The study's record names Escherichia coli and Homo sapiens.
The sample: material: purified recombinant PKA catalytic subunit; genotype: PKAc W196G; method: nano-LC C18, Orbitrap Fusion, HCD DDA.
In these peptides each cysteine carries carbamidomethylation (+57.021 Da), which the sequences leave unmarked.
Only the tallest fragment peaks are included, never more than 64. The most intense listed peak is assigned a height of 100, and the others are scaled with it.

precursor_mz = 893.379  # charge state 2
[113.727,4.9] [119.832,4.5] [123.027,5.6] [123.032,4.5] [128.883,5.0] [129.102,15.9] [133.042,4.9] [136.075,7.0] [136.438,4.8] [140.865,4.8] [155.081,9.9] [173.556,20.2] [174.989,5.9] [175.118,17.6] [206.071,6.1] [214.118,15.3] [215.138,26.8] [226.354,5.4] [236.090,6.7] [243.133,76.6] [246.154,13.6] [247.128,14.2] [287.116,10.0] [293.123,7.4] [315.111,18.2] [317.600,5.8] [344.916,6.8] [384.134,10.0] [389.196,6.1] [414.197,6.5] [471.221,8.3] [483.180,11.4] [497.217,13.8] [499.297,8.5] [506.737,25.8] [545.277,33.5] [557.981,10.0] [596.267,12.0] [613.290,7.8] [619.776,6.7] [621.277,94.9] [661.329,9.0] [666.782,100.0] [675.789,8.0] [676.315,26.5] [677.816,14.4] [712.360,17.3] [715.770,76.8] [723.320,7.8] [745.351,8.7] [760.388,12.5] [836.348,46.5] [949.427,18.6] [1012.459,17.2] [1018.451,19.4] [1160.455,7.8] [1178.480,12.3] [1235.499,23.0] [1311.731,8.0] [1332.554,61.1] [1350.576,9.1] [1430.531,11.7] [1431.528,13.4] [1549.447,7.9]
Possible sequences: {"IEIPGCS[Phospho]LCMGNQAR": "99%"}
Chemical formula: C68H117N22O26PS3 | Calculated mass: 1784.7409 Da | Order not fixed by the main ion series: I1-E2, P4-S7, G11-Q13
Marked peaks: 133.04 is C(cam) immonium; 155.08 is int. PG; 175.12 is y1; 215.14 is a2; 243.13 is b2; 246.15 is y2; 315.11 is int. PGC; 545.28 is y5; 666.78 is y12-H3PO4++; 676.32 is y6; 715.77 is y12++; 723.32 is y13-H3PO4++; 836.35 is y7; 949.43 is y8; 1012.46 is b9-H3PO4; 1018.45 is y9-H3PO4; 1178.48 is y10-H3PO4; 1235.50 is y11-H3PO4; 1332.55 is y12-H3PO4; 1430.53 is y12; 1431.53 is y12 M+1